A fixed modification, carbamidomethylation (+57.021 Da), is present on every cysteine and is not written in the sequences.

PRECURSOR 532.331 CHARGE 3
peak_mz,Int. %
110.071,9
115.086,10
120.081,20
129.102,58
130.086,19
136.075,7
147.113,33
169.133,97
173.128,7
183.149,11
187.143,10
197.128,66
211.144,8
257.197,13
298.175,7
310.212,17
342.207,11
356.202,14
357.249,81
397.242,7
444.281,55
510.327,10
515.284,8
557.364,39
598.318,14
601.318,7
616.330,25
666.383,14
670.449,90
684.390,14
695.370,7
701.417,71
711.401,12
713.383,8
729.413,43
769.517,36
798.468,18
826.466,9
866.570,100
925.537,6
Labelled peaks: y1 at 147.11, y3 at 357.25, y4 at 444.28, y5 at 557.36, y6 at 670.45, y7 at 769.52, y8 at 866.57, b2 at 257.20, b2++ at 129.10, b4 at 515.28, b5 at 616.33, b6 at 729.41, b7 at 826.47, b8 at 925.54, y1-NH3 at 130.09, b5-H2O at 598.32, b6-H2O at 711.40, b6-H2O++ at 356.20, a6 at 701.42, a7 at 798.47, int(PV-CO) at 169.13, int(IP-CO) at 183.15, int(PV) at 197.13, int(IP) at 211.14, int(ISP) at 298.18, int(IPV) at 310.21, int(PVIIS) at 510.33
Top candidate: KKEETIPVIISPLK (prob. 99%)
Mods: none
Cleavages seen: 10 of 13
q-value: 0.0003
Organism: Homo sapiens

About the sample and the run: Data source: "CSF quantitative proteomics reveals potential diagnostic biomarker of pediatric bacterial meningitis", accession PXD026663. The sample was obtained from Homo sapiens. Digested with trypsin. Instrument: Q Exactive. The software merged each recognised isotope cluster into one peak at charge 1.